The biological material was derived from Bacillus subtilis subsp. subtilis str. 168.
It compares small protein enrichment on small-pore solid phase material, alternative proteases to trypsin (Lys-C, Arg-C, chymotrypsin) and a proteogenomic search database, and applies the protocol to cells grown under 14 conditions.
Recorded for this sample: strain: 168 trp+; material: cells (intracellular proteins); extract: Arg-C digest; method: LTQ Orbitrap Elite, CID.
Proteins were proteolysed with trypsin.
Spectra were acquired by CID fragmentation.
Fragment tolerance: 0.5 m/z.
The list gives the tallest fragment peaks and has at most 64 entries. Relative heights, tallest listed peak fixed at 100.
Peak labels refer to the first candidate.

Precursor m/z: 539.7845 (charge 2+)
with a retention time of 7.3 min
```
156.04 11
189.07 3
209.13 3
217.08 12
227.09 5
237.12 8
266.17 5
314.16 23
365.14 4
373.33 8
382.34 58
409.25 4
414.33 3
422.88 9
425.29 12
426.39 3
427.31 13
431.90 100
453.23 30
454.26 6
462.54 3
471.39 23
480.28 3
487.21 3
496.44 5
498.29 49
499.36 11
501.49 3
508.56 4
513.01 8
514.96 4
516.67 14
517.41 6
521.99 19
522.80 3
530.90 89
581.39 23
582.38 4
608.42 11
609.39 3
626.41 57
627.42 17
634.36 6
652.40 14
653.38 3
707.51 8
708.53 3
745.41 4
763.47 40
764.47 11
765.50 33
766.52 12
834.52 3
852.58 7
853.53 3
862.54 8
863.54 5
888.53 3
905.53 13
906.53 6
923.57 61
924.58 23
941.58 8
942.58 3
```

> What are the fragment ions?
y1 +H at 156.04; y2 +A at 227.09; y3 +S at 314.16; y4 +I at 427.31; y5 +A at 498.29; y6 +K at 626.41; y7 +H at 763.47; y7^2 at 382.34; y8 +V at 862.54; y8^2 at 431.90; y9^2 +E at 496.44; b2 +SE at 217.08; b4 +VH at 453.23; b5 +K at 581.39; b6 +A at 652.40; b7 +I at 765.50; b8 +S at 852.58; b9 +A at 923.57; y2-18 at 209.13; y4-18 at 409.25; y5-18 at 480.28; y6-18 at 608.42; y7-18 at 745.41; y8-18^2 at 422.88; b6-18 at 634.36; b8-18 at 834.52; b9-18 at 905.53; a2 at 189.07; a4 at 425.29; prec-18^2 at 530.90; b4 M+1 at 454.26; y5 M+1 at 499.36; b5 M+1 at 582.38; y6 M+1 at 627.42; b6 M+1 at 653.38; y7 M+1 at 764.47; b7 M+1 at 766.52; b8 M+1 at 853.53; y8 M+1 at 863.54; b9 M+1 at 924.58

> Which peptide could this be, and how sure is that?
* SEVHKAISAH | firm

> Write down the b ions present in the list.
b2, b4, b5, b6, b7, b8 and b9.

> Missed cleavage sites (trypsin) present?
After K5; 1 in total.

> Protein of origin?
Uncharacterized protein YpbS (ypbS, P54160), residues 2 to 11.

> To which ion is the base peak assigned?
The m/z 431.90 peak is y8^2, meaning the last 8 residues (VHKAISAH), charge 2+.